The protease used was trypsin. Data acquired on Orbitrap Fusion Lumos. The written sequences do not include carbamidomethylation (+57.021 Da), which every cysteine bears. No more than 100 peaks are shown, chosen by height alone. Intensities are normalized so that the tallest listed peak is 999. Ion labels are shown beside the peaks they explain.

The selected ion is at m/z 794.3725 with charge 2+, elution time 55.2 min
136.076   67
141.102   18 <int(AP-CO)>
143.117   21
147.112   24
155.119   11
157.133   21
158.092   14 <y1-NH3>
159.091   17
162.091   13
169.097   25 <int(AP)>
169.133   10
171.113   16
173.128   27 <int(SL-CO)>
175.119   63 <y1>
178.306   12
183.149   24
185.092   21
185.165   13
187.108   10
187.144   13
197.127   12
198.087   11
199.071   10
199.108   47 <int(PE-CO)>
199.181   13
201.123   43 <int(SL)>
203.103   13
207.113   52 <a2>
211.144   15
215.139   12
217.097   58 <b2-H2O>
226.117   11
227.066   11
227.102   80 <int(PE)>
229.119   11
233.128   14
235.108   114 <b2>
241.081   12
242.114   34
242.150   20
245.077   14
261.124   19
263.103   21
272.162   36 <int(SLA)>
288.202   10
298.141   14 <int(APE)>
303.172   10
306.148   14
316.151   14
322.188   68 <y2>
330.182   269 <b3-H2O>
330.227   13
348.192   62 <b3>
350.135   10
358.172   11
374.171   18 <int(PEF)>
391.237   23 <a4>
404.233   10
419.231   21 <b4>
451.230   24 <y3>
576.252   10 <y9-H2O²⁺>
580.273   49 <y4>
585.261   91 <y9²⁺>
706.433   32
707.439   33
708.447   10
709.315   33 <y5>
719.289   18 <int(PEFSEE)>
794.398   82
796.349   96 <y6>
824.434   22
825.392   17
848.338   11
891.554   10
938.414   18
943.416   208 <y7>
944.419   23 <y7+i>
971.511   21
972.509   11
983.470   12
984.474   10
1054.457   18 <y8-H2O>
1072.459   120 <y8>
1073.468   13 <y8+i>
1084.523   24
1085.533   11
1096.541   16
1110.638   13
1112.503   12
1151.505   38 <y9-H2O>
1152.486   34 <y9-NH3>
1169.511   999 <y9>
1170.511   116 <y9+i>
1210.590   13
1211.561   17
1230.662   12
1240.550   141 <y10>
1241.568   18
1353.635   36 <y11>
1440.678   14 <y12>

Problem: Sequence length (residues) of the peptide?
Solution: A total of 13 residues.

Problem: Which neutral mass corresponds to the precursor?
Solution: (m/z − 1.00728) × 2 = 1586.730 Da.

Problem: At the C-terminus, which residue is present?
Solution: That is arginine (R).

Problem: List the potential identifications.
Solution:
1. FSLAPEFSEEEFR [confident, 99%]

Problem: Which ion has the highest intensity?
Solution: Assignment for m/z 1169.511: y9, i.e. the last 9 residues (PEFSEEEFR), charge 1+.

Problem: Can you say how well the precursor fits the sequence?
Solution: Calculated m/z 794.3699 implies an error of +3.2 ppm.